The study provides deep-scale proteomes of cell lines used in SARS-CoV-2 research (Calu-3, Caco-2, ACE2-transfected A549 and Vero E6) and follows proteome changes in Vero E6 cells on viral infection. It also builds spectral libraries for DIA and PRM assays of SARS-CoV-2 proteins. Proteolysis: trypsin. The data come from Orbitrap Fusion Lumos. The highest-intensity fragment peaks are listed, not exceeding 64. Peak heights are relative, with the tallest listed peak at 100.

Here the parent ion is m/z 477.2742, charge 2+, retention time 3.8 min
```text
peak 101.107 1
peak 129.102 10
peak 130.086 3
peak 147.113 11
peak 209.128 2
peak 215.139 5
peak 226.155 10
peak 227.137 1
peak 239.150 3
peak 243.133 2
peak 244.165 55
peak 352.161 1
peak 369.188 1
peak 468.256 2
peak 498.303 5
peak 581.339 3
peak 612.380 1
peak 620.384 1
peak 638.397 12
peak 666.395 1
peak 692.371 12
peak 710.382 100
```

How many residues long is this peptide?
Peptide length = 8 residues.

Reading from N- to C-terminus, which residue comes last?
Lysine, K.

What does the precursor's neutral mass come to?
First m/z − 1.00728, then × 2: 952.534 Da.

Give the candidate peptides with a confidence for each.
EIVRPDPK (confidence 0.99)

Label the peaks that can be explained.
Imm-K 101.107
y1-H2O 129.102
y1-NH3 130.086
y1 147.113
a2 215.139
y2-H2O 226.155
y2-NH3 227.137
b2 243.133
y2 244.165
internal RPD 369.188
internal VRPD 468.256
b4 498.303
b6-H2O 692.371
b6 710.382